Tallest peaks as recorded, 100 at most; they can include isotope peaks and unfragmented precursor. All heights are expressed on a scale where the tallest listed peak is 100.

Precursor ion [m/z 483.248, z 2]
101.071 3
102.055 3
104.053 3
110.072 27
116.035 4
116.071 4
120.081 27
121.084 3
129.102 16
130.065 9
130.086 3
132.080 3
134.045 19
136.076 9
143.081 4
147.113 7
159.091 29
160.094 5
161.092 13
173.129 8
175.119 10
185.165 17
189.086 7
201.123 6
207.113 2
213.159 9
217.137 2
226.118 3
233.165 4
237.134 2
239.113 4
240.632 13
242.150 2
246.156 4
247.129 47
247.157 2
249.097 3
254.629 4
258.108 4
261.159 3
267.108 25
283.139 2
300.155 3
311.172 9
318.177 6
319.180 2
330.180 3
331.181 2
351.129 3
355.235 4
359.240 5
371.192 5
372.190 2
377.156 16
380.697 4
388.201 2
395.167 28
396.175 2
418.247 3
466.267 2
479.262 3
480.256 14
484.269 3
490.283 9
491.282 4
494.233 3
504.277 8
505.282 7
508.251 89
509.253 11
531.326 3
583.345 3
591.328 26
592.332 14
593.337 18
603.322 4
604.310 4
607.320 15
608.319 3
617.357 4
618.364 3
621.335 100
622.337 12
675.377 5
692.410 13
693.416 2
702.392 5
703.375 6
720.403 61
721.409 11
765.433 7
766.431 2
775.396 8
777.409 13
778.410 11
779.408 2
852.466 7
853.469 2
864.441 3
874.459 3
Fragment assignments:
175.119 y1
246.156 y2
359.240 y3
490.283 y4
591.328 y5
777.409 y6
864.441 y7
189.086 b2
237.134 y4-NH3²⁺
380.697 y6-NH3²⁺
161.092 a2
104.053 immonium M
159.091 immonium W
160.094 immonium W iso1
491.282 y4 iso1
592.332 y5 iso1
778.410 y6 iso1
779.408 y6 iso2
Top candidate: TSWTMLAR (90%)
Formula: C42H68N12O12S
Monoisotopic mass: 964.4800 Da
Bonds covered: 7 of 7
Protein's organism: Mus musculus
Residues the ladder does not order: none

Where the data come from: The origin of the sample is Mus musculus. Recorded for this sample: genotype: wild type; material: lung; extract: integral membrane fraction (carbonate-extracted); time: adult. Enzyme used for proteolysis: trypsin.